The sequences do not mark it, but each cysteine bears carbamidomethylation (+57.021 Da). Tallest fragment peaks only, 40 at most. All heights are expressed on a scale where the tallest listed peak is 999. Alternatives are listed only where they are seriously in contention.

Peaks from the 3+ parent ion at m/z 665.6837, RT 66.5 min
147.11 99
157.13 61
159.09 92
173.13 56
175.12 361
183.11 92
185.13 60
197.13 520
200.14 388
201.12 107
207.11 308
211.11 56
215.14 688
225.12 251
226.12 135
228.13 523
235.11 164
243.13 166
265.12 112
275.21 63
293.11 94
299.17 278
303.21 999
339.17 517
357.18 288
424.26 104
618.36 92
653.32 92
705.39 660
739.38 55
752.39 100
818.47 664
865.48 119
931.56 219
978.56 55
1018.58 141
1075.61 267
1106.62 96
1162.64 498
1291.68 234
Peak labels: 303.21 y(2)+, 215.14 a(2)+, 818.47 y(7)+, 705.39 y(6)+, 228.13 internal-IN, 339.17 b(3)-H2O+, 1162.64 y(11)+, 200.14 internal-IN-CO, 175.12 y(1)+, 207.11 internal-AY-CO, 357.18 b(3)+, 299.17 internal-NIA, 1075.61 y(10)+, 225.12 b(2)-H2O+, 1291.68 y(12)+, 931.56 y(8)+, 243.13 b(2)+, 235.11 internal-AY, 1018.58 y(9)+, 265.12 internal-YE-CO, 201.12 internal-SI, 293.11 internal-YE, 183.11 internal-SI-H2O, 618.36 y(5)+, 157.13 internal-IA-CO, 185.13 internal-IA, 173.13 internal-SI-CO
Interpretation: EINIAYESGSILSTVDKR
Estimated probability: 0.99
Calculated mass: 1994.0320 Da
Error: -1.4 ppm
Explained intensity: 84%
Backbone bonds with an ion: 12 of 17
Neutral mass: 1994.029 Da
Residues the ladder does not order: E1-I2, I4-Y6, T14-D16

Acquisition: In terms of species, the sample is from Arabidopsis thaliana. Sample conditions: strain: Col-0; material: roots; treatment: naphthyl acetic acid; dose: 5 µM; time: 3 days after treatment (17 days growth); medium: 0.3x Murashige and Skoog, 1% sucrose, liquid; extract: anti-GFP co-immunoprecipitation of crosslinked microsomes. Enzymatic digestion was performed using trypsin. The spectra were recorded on Q Exactive.